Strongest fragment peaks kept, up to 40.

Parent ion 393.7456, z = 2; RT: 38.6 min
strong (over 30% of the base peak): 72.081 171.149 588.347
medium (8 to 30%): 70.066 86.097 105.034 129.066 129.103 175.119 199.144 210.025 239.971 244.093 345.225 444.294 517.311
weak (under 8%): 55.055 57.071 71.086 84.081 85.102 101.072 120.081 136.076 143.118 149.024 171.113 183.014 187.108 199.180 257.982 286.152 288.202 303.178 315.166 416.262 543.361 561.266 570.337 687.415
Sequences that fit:
* VVATLQR (confidence 0.99)
Monoisotopic mass: 785.4759 Da
Mass error: +0.9 ppm
Matched intensity: 63%
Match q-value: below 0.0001
Measured neutral mass: 785.477 Da
Order taken from the database: none
Identified fragments: 72.081 [imm V], 86.097 [imm L/I], 101.072 [imm Q], 143.118 [VA-CO internal], 171.113 [VA internal], 171.149 [a2], 175.119 [y1], 199.144 [b2], 286.152 [y2-NH3], 303.178 [y2], 416.262 [y3], 517.311 [y4], 570.337 [y5-H2O], 588.347 [y5], 687.415 [y6]
Further peaks fit a co-eluting peptide: AGDVVAVR (2+, m/z 393.73): 129.066 [b2], 244.093 [b3], 345.225 [y3], 444.294 [y4], 543.361 [y5]

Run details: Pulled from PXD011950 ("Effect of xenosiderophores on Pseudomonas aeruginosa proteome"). Species: Pseudomonas aeruginosa PAO1. Peptides were produced with trypsin as the protease. Instrument: Q Exactive.